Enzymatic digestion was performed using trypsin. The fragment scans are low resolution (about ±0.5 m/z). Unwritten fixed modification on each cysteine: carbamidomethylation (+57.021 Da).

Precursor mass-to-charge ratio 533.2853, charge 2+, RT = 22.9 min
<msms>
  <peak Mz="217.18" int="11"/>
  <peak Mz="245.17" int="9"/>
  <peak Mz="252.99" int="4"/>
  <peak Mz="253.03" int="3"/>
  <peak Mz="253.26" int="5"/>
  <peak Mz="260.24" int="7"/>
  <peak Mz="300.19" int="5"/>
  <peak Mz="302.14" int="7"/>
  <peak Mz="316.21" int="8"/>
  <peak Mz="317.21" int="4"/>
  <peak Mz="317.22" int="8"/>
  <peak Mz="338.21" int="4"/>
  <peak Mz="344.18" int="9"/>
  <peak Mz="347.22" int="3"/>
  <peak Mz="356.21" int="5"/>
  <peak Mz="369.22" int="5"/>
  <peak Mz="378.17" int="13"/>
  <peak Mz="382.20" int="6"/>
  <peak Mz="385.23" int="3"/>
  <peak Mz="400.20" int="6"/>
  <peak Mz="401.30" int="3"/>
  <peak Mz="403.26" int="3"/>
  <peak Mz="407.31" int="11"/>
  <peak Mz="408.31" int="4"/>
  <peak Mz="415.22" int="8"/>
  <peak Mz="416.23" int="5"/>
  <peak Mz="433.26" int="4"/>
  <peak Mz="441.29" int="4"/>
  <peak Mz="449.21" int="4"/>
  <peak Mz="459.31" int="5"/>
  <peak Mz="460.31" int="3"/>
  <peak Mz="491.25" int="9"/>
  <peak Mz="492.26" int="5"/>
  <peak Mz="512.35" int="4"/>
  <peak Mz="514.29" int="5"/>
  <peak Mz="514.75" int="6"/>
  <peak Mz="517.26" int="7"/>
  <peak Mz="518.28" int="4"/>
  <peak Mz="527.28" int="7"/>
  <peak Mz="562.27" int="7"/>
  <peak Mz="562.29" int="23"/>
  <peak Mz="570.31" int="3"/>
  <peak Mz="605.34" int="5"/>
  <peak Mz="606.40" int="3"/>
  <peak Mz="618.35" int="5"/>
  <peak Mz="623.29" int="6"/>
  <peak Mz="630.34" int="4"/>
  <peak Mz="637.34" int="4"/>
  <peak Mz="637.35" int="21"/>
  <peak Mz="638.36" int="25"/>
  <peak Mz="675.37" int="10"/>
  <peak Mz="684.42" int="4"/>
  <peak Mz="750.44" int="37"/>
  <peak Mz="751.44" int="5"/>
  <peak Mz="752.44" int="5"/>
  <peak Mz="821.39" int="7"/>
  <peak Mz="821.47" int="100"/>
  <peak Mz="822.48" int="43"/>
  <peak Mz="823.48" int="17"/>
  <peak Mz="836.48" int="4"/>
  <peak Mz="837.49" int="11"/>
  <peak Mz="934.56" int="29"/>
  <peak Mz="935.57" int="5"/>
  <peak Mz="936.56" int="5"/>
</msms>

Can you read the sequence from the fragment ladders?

Neutral precursor mass: 1064.556 Da, from m/z 533.2853 at charge 2+.

y-ion series, C-terminus onward, starting at 19.018 (water plus a proton):
y2 260.24: +241.22 = perhaps K/Q + L/I (order unknown)
y3 407.31: +147.07 = F
y5 637.35: +230.04 = perhaps D + D, or E + T, or M + V (order unknown)
y6 750.44: +113.09 = L/I
y7 821.47: +71.03 = A
y8 934.56: +113.09 = L/I
What is left from the last y ion to MH+: 131.00 = M

Stepping through the b ions from the N-terminus, beginning from a proton (1.007):
b2 245.17: +244.16 = perhaps D + E, or F + P, or L/I + M, or M(+15.99) + P (order unknown)
b3 316.21: +71.04 = A

These singly charged ions give only part of the sequence: MLAL[230.04]F[241.22]. L stands for leucine or isoleucine, which have the same mass.

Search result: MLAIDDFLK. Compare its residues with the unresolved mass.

230.04: DD, 230.054 by calculation
241.22: LK, 241.179 by calculation
The peptide's calculated mass is 1064.558 Da.

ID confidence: very high, 99%
Annotated peaks: 260.24 y2 | 407.31 y3 | 637.35 y5 | 750.44 y6 | 821.47 y7 | 934.56 y8 | 245.17 b2 | 316.21 b3 | 217.18 a2 | 408.31 y3 iso1 | 751.44 y6 iso1 | 822.48 y7 iso1 | 935.57 y8 iso1